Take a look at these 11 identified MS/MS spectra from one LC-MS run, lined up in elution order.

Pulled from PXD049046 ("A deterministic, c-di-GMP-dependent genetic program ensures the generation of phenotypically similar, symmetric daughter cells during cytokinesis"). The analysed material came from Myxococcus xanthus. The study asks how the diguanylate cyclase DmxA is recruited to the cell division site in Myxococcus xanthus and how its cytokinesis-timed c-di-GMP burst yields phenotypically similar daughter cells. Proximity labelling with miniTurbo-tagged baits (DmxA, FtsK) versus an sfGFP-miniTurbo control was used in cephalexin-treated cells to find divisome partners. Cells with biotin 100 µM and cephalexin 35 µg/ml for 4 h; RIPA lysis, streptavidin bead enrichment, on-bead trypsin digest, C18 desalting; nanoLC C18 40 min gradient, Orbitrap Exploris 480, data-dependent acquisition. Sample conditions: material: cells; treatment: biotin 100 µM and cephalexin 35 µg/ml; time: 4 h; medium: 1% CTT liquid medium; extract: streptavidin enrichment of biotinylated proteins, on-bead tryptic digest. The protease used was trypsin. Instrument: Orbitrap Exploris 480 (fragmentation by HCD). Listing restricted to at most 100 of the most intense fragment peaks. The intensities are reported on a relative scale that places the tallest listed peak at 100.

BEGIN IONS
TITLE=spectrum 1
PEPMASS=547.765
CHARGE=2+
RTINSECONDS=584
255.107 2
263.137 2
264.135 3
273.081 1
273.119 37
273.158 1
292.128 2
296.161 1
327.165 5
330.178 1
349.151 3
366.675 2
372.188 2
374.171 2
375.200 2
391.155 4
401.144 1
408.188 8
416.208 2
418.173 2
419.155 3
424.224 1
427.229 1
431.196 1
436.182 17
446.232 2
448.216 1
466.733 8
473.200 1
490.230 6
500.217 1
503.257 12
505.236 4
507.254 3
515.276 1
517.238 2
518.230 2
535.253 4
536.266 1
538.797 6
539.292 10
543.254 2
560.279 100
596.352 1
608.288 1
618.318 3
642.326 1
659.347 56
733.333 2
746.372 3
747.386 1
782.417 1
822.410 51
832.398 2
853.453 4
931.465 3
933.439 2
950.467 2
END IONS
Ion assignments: y4 448.216, y5 505.236, y6 618.318, y7 746.372, y9 931.465, b3 349.151, y3-NH3 374.171, y4-NH3 431.196
Interpretation: YGQQLGGSER (strong, 90%)
Backbone bonds with an ion: 5 of 9

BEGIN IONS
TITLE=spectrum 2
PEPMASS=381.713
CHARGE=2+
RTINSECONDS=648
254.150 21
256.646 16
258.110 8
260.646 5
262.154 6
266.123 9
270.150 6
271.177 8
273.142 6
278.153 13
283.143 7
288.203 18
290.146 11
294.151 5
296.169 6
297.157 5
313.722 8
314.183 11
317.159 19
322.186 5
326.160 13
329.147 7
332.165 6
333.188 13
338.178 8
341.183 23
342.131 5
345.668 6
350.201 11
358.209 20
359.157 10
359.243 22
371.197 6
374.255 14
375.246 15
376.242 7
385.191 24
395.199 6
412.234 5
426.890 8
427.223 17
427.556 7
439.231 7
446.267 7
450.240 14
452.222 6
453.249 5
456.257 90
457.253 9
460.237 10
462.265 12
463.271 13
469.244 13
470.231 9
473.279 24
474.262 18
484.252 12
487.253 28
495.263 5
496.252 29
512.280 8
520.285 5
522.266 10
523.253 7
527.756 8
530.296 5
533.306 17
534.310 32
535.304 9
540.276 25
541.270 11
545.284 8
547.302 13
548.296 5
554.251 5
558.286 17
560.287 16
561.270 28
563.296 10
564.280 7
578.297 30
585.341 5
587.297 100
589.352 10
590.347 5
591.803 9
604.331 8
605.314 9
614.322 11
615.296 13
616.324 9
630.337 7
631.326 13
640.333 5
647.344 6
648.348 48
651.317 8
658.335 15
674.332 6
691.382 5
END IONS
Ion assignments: y2 278.153, y4 450.240, y5 578.297, y6 691.382, y3-NH3 332.165, y5-H2O 560.287, y5-NH3 561.270
Interpretation: ALQTAMK (strong, 90%)
Backbone bonds with an ion: 4 of 6

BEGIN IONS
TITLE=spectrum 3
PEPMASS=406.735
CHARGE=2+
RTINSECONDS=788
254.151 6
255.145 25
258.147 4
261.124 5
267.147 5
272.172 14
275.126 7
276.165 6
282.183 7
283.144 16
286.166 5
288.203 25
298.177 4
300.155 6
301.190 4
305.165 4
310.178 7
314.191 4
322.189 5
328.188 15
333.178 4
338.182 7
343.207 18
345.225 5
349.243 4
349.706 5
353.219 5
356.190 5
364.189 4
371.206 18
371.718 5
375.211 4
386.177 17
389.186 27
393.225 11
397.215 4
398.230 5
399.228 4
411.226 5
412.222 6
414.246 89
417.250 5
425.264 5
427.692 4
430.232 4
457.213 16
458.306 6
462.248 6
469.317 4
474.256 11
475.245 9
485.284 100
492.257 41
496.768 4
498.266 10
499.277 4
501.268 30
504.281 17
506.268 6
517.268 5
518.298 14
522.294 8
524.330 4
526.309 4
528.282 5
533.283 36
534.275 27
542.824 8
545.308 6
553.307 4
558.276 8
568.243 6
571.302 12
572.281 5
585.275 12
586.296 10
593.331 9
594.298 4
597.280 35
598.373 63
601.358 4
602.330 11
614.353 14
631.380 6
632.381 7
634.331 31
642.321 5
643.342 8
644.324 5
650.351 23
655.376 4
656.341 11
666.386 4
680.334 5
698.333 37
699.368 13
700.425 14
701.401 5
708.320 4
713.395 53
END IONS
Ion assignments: y2 272.172, y3 343.207, y4 414.246, y5 485.284, y6 598.373, y7 713.395, b3 328.188, b4 399.228, y2-NH3 255.145, y4-NH3 397.215, b3-H2O 310.178, int DLA 300.155
Interpretation: VDLAAAPR (very strong, 99%)
Backbone bonds with an ion: 6 of 7
Probably co-isolated: RNDAQITELR [z=3] - y2 288.203, b3 386.177, b4 457.213, y4 518.298, b5 585.275, y5 631.380

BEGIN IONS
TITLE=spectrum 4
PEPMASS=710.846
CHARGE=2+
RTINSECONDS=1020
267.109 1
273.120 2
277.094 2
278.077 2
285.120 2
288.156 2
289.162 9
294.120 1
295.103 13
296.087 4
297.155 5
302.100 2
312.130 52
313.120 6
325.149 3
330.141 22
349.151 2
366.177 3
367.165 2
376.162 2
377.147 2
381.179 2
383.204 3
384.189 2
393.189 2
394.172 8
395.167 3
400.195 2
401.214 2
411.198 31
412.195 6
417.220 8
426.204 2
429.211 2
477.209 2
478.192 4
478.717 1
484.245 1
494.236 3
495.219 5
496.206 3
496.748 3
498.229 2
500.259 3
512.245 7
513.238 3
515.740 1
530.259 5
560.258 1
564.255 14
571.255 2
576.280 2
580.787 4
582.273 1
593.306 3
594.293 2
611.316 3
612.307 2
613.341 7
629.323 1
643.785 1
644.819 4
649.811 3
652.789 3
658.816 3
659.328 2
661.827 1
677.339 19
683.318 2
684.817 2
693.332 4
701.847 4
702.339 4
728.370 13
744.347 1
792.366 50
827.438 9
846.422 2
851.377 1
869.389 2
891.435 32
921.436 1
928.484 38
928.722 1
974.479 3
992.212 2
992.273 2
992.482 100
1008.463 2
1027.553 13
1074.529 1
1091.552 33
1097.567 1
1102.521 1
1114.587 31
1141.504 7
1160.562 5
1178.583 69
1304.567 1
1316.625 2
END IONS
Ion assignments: y3 289.162, y4 417.220, y5 564.255, y6 677.339, y7 792.366, y8 891.435, y9 992.482, y9^2+ 496.748, y10 1091.552, y11 1178.583, b3 330.141, b4 429.211, b5 530.259, b6 629.323, b7 744.347, y4-NH3 400.195, y5-CH4SO 500.259, y6-CH4SO 613.341, y7-CH4SO 728.370, y8-CH4SO 827.438, y9-CH4SO 928.484, y9-H2O 974.479, y10-CH4SO 1027.553, y10-NH3 1074.529, y11-CH4SO 1114.587, y11-H2O 1160.562, y11-H2O^2+ 580.787, y12-H2O^2+ 644.819, b3-H2O 312.130, b4-H2O 411.198, b5-H2O 512.245, b6-H2O 611.316, a4 401.214, p-H2O^2+ 701.847, int SVT 288.156
Interpretation: NQSVTVDIM(ox)QGGR (very strong, 99%)
Backbone bonds with an ion: 9 of 12

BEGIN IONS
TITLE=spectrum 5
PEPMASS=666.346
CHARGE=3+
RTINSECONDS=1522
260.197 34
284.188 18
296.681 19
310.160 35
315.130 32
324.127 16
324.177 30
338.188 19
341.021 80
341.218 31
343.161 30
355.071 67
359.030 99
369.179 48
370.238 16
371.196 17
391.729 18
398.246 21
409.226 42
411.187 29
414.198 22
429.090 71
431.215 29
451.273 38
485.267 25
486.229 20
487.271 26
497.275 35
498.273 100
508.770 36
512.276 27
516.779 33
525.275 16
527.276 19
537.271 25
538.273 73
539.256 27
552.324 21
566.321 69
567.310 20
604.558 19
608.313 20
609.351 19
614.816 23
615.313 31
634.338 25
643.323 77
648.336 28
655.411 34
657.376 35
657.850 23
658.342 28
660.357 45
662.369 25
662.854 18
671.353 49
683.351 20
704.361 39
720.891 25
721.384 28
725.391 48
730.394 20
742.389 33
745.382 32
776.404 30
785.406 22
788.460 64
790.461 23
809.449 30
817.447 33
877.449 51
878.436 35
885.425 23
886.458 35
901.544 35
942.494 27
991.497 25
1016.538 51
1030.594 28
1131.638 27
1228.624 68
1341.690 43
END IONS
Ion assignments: y2 260.197, y4 512.276, y6 725.391, y11 1228.624, y11^2+ 614.816, y12 1341.690, y12^2+ 671.353, y13^2+ 720.891, y12-NH3^2+ 662.854, y14-NH3^2+ 776.404, b4-H2O 411.187, b5-H2O 539.256, y11^2+ 13C 615.313
Interpretation: ELADQVIDSSTLNVHDLK (strong, 90%)
Backbone bonds with an ion: 6 of 17
Probably co-isolated: SLTEIKDVLASR [z=2] - b4 431.215, y7 788.460, y8 901.544, y9 1030.594, y10 1131.638

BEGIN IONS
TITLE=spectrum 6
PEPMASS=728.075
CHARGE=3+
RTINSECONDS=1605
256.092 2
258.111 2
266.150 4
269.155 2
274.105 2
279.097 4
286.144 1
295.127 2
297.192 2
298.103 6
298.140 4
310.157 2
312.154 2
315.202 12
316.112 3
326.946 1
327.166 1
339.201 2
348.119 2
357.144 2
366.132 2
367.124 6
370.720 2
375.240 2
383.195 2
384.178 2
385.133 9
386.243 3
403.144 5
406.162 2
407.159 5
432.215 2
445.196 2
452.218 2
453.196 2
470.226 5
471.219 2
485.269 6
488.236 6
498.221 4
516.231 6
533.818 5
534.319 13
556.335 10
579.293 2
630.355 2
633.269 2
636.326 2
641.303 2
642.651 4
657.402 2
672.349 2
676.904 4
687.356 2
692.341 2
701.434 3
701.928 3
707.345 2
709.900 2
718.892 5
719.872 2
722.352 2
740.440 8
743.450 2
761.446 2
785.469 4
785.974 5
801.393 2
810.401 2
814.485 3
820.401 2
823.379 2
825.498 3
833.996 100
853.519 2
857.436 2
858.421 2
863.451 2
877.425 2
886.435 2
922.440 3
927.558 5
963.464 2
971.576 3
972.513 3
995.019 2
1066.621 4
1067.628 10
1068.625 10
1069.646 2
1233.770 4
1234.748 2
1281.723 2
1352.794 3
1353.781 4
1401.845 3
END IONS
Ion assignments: y3 315.202, y4 386.243, y7 740.440, y7^2+ 370.720, y8 853.519, y12 1233.770, y14 1401.845, y14^2+ 701.434, y16^2+ 785.469, y17^2+ 833.996, b3 316.112, b4 403.144, b5 516.231, y3-H2O 297.192, y17-NH3^2+ 825.498, b3-H2O 298.103, b4-H2O 385.133, b5-H2O 498.221, a5 488.236, int ADS-H2O 256.092, int PPA 266.150, int ADS 274.105, y16^2+ 13C 785.974
Interpretation: EADSLPPAPAPVLALPEKAPAK (strong, 90%)
Backbone bonds with an ion: 10 of 21

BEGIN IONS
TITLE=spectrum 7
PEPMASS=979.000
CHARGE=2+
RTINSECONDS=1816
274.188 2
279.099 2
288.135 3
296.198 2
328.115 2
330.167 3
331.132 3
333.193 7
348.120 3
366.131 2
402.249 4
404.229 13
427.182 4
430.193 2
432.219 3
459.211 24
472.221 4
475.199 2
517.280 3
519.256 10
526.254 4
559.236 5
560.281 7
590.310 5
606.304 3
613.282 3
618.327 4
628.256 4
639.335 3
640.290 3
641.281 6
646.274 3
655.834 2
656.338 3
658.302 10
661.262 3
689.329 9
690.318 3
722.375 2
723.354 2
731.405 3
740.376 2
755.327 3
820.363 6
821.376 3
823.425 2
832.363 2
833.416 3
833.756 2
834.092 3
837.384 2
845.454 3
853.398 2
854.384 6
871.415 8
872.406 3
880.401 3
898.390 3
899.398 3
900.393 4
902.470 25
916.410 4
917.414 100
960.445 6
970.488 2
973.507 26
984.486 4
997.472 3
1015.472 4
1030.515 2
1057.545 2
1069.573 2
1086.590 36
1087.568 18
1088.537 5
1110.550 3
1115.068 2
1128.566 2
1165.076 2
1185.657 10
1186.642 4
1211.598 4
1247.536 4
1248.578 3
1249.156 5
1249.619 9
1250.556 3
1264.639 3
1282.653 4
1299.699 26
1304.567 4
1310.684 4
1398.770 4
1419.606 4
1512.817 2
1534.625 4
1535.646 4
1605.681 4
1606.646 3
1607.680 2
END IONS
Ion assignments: y2 274.188, y3 402.249, y4 517.280, y5 618.327, y6 731.405, y7 845.454, y8 902.470, y9 973.507, y10 1086.590, y11 1185.657, y12 1299.699, y13 1398.770, y14 1512.817, b3 330.167, b5 559.236, b6 658.302, b8 871.415, y10-NH3 1069.573, b4-H2O 427.182, b6-H2O 640.290, b6-NH3 641.281, b7-NH3 755.327, b8-H2O 853.398, b8-NH3 854.384, p-NH3^2+ 970.488, int TDNV 430.193
Interpretation: DLTDNVNVLAGNLTDQVR (very strong, 99%)
Backbone bonds with an ion: 14 of 17

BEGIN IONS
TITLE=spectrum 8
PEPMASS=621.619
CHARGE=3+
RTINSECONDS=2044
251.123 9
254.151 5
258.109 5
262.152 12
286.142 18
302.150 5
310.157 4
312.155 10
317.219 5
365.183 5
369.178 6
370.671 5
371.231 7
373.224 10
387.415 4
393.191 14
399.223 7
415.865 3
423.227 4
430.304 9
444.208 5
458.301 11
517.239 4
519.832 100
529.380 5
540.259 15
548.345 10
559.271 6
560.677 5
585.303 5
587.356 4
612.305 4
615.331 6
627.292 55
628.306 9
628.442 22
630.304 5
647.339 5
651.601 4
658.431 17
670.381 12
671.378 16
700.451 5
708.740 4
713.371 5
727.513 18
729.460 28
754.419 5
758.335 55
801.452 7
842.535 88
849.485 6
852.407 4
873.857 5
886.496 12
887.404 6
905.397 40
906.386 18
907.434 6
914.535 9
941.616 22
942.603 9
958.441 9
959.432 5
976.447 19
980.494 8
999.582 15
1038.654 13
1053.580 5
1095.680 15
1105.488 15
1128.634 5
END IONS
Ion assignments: y2 262.152, y3 393.191, y4 540.259, y5 627.292, y6 758.335, y7 905.397, y8 976.447, y9 1105.488, b5 559.271, b6 630.304, b8 887.404, b9 958.441, y6-H2O^2+ 370.671, b3-NH3 312.155, b6-H2O 612.305
Interpretation: LQSTEAQEAFMSFMSR (very strong, 99%)
Backbone bonds with an ion: 10 of 15
Probably co-isolated: FGPVDVVVLAVK [z=2] - b3 302.150, y3 317.219, y4 430.304, y6 628.442, y8 842.535, y10 1038.654, y11 1095.680

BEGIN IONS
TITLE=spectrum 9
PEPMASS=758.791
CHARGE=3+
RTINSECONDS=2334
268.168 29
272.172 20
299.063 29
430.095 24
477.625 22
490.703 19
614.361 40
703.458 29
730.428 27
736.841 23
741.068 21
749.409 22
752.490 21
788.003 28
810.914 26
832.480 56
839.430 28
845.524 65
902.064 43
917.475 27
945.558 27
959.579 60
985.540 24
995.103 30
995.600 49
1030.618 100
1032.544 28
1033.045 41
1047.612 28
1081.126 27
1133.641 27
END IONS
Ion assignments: y14^2+ 752.490, y15^2+ 788.003, y16^2+ 845.524, y17^2+ 902.064, y18^2+ 959.579, y19^2+ 995.103, y20^2+ 1030.618, y21^2+ 1081.126, b17^2+ 832.480, b3-H2O 268.168, y19^2+ 13C 995.600
Interpretation: LTAADIDAVILVGGPTRLPIIR (strong, 90%)
Backbone bonds with an ion: 9 of 21

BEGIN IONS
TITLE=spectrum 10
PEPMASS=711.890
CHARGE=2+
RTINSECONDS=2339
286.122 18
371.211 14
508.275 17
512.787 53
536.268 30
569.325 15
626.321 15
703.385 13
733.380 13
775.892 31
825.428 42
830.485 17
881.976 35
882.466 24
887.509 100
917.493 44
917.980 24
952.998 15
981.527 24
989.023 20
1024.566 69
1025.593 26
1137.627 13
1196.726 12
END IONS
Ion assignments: y7 830.485, y8 887.509, y9 1024.566, y9^2+ 512.787, y10^2+ 569.325, b3 286.122, b5 536.268, p-NH3^2+ 703.385
Interpretation: GPMLHGALMQLVR (strong, 90%)
Backbone bonds with an ion: 4 of 12

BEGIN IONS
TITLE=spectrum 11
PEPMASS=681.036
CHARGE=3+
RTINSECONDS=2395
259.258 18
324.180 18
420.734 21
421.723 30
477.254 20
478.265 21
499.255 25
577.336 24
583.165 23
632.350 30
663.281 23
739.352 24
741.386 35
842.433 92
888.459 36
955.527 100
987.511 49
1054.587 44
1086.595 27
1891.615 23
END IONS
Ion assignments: y5 499.255, y7 741.386, y8 842.433, y8^2+ 421.723, y9 955.527, y9^2+ 478.265, y10 1054.587, y11^2+ 577.336, b8 888.459, b9 987.511, b10 1086.595
Interpretation: FPGKDTLEVVLTELHAGSK (strong, 90%)
Backbone bonds with an ion: 6 of 18